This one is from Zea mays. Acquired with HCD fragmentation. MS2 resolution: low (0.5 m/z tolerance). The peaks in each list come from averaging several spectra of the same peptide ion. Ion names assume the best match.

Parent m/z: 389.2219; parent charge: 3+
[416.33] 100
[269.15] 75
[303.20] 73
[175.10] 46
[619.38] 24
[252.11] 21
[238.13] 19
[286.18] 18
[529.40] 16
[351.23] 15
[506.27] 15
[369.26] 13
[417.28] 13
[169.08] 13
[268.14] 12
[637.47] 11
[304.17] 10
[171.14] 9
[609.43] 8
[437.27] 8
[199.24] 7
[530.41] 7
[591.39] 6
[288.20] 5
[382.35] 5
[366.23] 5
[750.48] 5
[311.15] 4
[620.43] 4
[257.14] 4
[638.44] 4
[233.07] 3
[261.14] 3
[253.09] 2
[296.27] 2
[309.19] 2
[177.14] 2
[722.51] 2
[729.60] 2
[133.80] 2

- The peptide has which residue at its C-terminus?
  R, that is, arginine.

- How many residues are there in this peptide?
  11 amino acid residues.

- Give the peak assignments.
  175.10: y1
303.20: y3
416.33: y4
529.40: y5
729.60: y7
269.15: b2
366.23: b3
437.27: b4
637.47: b6
750.48: b7
286.18: y3-17
252.11: b2-17
506.27: b5-18
619.38: b6-18
417.28: y4 isotope
530.41: y5 isotope
620.43: b6-18 isotope
638.44: b6 isotope

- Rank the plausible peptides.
  MHPASLILGAR, 99%

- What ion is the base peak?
  m/z: 416.33 | Ion: y4 | Description: the last 4 residues (LGAR), charge 1+